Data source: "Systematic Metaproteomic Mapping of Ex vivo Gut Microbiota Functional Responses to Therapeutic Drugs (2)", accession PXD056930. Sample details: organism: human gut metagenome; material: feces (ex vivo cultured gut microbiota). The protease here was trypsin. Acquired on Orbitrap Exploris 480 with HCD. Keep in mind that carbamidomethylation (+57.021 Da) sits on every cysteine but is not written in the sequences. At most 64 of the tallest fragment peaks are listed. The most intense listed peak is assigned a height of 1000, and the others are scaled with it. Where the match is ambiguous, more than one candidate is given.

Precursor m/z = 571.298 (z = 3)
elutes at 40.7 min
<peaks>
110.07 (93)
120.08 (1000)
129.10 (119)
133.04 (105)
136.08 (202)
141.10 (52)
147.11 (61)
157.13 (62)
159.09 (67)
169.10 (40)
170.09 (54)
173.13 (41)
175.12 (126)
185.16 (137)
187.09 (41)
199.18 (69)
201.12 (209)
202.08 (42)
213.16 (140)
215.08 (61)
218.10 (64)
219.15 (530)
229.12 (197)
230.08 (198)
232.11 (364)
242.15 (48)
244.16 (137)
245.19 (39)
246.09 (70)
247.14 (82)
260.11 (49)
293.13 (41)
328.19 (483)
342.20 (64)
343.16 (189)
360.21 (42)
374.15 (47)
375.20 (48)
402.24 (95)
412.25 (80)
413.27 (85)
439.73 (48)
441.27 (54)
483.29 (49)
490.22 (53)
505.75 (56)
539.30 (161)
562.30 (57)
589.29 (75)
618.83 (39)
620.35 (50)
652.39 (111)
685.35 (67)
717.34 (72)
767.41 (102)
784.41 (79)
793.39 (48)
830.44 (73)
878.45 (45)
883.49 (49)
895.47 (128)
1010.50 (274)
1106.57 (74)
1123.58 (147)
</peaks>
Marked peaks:
175.12  y1 +R
402.24  y3 +NL
539.30  y4 +H
652.39  y5 +I
767.41  y6 +D
895.47  y7 +Q
1010.50  y8 +D
505.75  y8++
1123.58  y9 +L
562.30  y9++
618.83  y10++ +L
247.14  b2 +FV
589.29  b5 +NDL
878.45  y7-NH3
439.73  y7-NH3++
685.35  b6-NH3
219.15  a2
201.12  int. DL-CO
202.08  int. ND-CO
229.12  int. DL
230.08  int. ND
342.20  int. DLL
343.16  int. NDL
110.07  immonium H
120.08  immonium F
Possible sequences: {"FVNDLLDQDIHNLR": 0.99}
Theoretical neutral mass: 1710.8689 Da
Intensity explained: 54%
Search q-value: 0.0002
Looks chimeric with: CVNMVADLWHAPAPK, charge 3, m/z 570.28; its peaks: y1 147.11, y2 244.16, b2 260.11, b3 374.15, y4 412.25, y5 483.29, y6 620.35